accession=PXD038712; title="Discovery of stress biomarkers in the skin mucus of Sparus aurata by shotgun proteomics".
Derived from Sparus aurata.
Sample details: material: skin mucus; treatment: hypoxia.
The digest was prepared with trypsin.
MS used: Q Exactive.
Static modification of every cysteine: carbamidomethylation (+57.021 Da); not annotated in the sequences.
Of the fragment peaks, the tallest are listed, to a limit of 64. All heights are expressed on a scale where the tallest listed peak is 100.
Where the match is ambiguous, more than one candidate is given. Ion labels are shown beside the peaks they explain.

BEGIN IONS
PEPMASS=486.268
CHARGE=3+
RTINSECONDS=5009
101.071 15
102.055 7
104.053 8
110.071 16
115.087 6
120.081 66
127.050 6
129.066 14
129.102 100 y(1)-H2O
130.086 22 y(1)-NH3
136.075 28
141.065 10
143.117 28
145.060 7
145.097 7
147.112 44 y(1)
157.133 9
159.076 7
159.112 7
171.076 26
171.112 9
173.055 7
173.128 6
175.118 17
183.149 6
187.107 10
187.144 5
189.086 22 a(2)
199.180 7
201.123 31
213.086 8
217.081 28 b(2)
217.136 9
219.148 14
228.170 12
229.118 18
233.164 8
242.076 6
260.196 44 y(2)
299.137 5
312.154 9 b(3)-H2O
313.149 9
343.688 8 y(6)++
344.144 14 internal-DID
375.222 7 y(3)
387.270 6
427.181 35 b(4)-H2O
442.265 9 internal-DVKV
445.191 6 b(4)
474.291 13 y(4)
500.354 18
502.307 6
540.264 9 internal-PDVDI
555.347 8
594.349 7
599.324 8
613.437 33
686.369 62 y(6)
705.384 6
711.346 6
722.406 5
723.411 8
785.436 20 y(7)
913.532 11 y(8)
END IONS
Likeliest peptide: TDIDVKVPDVDIK [secure, 99%]
PTMs: none | Calculated monoisotopic mass: 1455.7821 Da | Protein's organism: Sparus aurata | Order taken from the database: T1-D2, I3-D4, P8-D9